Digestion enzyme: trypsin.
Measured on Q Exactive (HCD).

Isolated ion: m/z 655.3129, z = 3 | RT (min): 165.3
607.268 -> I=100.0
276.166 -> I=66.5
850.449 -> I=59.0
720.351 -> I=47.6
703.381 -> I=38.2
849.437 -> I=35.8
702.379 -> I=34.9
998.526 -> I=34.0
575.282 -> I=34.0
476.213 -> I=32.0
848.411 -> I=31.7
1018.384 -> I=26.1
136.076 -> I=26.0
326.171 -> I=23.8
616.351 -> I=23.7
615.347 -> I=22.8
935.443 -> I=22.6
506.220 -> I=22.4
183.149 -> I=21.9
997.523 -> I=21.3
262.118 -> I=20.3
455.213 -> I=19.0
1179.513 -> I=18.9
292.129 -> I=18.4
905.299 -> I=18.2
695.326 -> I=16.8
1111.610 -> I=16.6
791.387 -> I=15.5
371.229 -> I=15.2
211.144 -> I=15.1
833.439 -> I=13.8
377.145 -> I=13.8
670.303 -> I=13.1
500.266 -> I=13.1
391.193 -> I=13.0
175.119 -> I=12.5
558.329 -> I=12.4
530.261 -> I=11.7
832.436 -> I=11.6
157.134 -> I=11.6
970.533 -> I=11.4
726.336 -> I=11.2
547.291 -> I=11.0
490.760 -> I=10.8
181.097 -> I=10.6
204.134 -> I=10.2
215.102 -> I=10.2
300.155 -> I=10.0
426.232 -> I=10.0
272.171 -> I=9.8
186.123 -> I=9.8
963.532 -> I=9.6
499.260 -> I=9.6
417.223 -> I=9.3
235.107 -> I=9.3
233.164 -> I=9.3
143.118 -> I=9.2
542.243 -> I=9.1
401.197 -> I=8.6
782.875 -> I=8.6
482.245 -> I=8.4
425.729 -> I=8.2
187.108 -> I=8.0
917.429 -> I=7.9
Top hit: VDFNVPLDDTGAITDDTR
Match probability: 99%
Chemical formula: C83H130N22O33 | Error: -0.1 ppm | Backbone bonds with an ion: 12 of 17 | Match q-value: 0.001 | Observed mass: 1962.917 Da | Order not fixed by the main ion series: V1-D2, F3-N4, P6-L7, D8-T10
Identified fragments: 175.119: y1, 187.108: a2, 215.102: b2, 276.166: y2, 326.171: PLD internal, 377.145: DFN internal, 391.193: y3, 476.213: b4, 506.220: y4, 542.243: PLDDT internal, 575.282: b5, 607.268: y5, 695.326: y13^2+, 720.351: y6, 791.387: y7, 848.411: y8, 1179.513: y11